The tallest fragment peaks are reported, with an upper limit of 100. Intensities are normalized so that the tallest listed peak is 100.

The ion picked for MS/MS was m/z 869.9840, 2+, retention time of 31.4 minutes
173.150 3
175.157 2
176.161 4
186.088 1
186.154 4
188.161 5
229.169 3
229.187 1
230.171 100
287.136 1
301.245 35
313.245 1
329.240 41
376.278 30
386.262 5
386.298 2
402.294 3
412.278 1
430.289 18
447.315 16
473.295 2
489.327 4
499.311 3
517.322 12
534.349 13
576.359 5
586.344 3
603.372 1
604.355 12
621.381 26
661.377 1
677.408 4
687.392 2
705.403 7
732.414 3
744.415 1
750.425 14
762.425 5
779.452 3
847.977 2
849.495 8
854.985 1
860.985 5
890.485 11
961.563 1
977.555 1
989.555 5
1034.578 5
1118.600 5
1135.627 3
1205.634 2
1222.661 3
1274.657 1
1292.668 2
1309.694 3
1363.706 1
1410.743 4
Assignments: 376.278 [y(1)], 447.315 [y(2)], 534.349 [y(3)], 621.381 [y(4)], 750.425 [y(5)], 849.495 [y(6)], 977.555 [y(7)], 1034.578 [y(8)], 1135.627 [y(9)], 1222.661 [y(10)], 1309.694 [y(11)], 1410.743 [y(12)], 329.240 [b(1)], 430.289 [b(2)], 517.322 [b(3)], 604.355 [b(4)], 705.403 [b(5)], 762.425 [b(6)], 890.485 [b(7)], 989.555 [b(8)], 1118.600 [b(9)], 1205.634 [b(10)], 1292.668 [b(11)], 1363.706 [b(12)], 603.372 [y(4)-H2O], 732.414 [y(5)-H2O], 412.278 [b(2)-H2O], 499.311 [b(3)-H2O], 586.344 [b(4)-H2O], 687.392 [b(5)-H2O], 744.415 [b(6)-H2O], 1274.657 [b(11)-H2O], 301.245 [a(1)], 402.294 [a(2)], 489.327 [a(3)], 576.359 [a(4)], 677.408 [a(5)], 961.563 [a(8)], 860.985 [precursor-H2O²⁺], 186.088 [internal GQ], 287.136 [internal TGQ], 230.171 [cleaved tag]
Assignment: [TMT6plex]-VTSSTGQVESSAK[TMT6plex]
Conf.: 99%
Chemical formula: C67[13C]8H129N17[15N]2O27
Intensity explained: 91%
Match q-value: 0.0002
Precursor neutral mass: 1737.953 Da
Stretches of unproven order: none

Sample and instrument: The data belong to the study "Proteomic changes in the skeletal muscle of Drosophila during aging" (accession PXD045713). The sample was obtained from Drosophila melanogaster. The protein sample was treated with trypsin for digestion. The fragmentation method was HCD, and the measurements were made on Orbitrap Fusion.